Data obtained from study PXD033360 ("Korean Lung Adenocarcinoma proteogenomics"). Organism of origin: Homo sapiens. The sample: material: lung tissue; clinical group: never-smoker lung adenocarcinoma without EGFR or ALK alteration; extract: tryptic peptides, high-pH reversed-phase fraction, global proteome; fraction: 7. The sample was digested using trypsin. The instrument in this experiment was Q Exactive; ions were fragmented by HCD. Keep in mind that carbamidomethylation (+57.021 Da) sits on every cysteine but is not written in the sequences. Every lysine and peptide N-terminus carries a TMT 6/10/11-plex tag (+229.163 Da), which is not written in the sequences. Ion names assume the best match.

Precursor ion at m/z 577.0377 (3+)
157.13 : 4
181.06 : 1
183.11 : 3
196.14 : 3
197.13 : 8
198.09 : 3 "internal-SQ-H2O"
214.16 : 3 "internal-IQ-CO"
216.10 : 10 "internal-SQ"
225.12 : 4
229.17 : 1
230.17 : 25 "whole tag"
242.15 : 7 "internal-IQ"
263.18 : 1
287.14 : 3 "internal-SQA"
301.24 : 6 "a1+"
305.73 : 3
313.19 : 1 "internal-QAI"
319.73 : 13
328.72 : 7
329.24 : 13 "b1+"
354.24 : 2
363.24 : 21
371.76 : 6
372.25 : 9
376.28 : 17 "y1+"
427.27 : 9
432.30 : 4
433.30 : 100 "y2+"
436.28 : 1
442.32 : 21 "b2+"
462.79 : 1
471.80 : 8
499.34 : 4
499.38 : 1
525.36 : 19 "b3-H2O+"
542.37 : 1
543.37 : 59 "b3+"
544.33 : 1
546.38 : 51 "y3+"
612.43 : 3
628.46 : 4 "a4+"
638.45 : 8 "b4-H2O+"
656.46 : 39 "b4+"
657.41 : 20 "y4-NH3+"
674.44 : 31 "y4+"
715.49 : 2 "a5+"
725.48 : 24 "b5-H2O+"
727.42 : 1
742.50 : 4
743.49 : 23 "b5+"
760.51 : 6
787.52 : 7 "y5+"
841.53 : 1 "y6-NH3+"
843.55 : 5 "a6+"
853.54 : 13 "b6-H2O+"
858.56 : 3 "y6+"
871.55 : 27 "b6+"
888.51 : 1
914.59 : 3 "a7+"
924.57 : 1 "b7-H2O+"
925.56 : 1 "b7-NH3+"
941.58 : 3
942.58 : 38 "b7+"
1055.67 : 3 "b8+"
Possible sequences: {"VLTLSQAIQLGK": "confident"}
Modified residues: only the fixed ones
Molecular formula: C73[13C]8H143N17[15N]2O21
Calculated mass: 1728.0915 Da
Explained intensity: 81%
Bond coverage: 11 of 11
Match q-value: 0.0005
Protein: Microtubule-actin cross-linking factor 1, isoforms 1/2/3/4/5 (MACF1, Q9UPN3)
Residues: 2668-2679
Observed mass: 1728.091 Da